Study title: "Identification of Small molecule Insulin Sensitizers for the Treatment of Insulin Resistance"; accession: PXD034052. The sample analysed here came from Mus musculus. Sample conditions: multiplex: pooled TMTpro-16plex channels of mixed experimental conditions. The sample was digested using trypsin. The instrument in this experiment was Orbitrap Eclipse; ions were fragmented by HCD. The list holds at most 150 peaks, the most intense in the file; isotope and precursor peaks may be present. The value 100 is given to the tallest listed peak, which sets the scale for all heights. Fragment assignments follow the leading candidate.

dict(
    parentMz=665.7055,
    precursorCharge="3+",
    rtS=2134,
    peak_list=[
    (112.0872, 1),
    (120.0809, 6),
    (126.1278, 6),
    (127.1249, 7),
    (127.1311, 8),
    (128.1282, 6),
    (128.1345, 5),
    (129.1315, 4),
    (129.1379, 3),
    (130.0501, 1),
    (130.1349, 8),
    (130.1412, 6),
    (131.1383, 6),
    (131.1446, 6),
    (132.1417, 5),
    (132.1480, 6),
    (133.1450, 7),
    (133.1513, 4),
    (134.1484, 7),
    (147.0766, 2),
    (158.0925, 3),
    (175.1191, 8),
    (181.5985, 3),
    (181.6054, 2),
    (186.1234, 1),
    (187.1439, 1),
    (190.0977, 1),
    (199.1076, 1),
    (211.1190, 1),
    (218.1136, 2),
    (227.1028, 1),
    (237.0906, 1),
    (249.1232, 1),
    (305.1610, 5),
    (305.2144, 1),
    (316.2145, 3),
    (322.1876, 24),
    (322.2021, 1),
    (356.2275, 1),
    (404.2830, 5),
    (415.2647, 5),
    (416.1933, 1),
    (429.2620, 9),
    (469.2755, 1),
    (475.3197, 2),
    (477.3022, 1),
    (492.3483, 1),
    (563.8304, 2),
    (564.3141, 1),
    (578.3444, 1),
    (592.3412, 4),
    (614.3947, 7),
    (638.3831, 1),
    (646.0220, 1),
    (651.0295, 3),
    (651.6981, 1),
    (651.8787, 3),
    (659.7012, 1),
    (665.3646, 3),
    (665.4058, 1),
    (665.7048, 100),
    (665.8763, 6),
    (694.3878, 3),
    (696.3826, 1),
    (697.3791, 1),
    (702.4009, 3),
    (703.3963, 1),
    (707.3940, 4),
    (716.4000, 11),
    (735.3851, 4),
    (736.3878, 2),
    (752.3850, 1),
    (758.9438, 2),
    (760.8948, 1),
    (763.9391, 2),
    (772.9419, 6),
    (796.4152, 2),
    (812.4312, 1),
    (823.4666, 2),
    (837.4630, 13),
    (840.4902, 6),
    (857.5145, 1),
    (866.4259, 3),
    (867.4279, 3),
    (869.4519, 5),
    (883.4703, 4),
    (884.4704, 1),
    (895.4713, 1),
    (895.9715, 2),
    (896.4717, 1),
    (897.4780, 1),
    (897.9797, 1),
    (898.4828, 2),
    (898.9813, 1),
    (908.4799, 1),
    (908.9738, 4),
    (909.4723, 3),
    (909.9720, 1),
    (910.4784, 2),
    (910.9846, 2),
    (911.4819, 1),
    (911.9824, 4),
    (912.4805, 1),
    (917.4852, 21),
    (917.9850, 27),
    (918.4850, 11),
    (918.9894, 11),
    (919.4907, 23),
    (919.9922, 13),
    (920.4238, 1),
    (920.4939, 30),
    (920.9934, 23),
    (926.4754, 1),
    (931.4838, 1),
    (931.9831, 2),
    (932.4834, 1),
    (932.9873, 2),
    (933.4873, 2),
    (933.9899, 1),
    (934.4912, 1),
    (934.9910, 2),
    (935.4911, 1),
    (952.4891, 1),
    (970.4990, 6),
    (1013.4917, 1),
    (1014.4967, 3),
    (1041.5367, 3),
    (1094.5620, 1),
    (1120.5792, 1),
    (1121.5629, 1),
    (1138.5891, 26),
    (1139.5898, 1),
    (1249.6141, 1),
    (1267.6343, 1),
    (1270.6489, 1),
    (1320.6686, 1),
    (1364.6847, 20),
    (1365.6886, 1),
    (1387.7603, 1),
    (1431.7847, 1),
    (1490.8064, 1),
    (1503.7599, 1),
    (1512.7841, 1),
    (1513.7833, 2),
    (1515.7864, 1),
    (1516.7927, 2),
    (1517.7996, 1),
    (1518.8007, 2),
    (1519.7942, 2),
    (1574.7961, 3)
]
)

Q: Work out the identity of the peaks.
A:
175.1191,y1
322.1876,y2
564.3141,y4
812.4312,y6
869.4519,y7
970.4990,y8
1041.5367,y9
1138.5891,y10
1267.6343,y11
1364.6847,y12
760.8948,y13++
796.4152,y14++
404.2830,b1
475.3197,b2
316.2145,b3++
857.5145,b5
429.2620,b5++
563.8304,b8++
592.3412,b9++
1431.7847,b11
716.4000,b11++
772.9419,b12++
837.4630,b13++
158.0925,y1-NH3
305.1610,y2-NH3
952.4891,y8-H2O
1120.5792,y10-H2O
1121.5629,y10-NH3
1249.6141,y11-H2O
1503.7599,y13-NH3
752.3850,y13-NH3++
1574.7961,y14-NH3
614.3947,b3-NH3
356.2275,b4-NH3++
840.4902,b5-NH3
469.2755,b6-NH3++
707.3940,b11-H2O++
763.9391,b12-H2O++
659.7012,precursor-H2O+++
665.7048,precursor+++
199.1076,PE-CO internal
227.1028,PE internal
249.1232,FT internal
112.0872,imm R-NH3
120.0809,imm F
305.2144,intact tag
126.1278,tag reporter
127.1249,tag reporter
127.1311,tag reporter
128.1282,tag reporter
128.1345,tag reporter
129.1315,tag reporter
129.1379,tag reporter
130.1349,tag reporter
130.1412,tag reporter
131.1383,tag reporter
131.1446,tag reporter
132.1417,tag reporter
132.1480,tag reporter
133.1450,tag reporter
133.1513,tag reporter
134.1484,tag reporter
1139.5898,y10 iso1
1365.6886,y12 iso1

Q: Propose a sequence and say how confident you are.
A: (+304.21)-VARPEPATGFTLEFR
ID confidence: 99%

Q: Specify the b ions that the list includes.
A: b1, b2, b3, b5, b8, b9, b11, b12 and b13.

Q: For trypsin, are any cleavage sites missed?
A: No.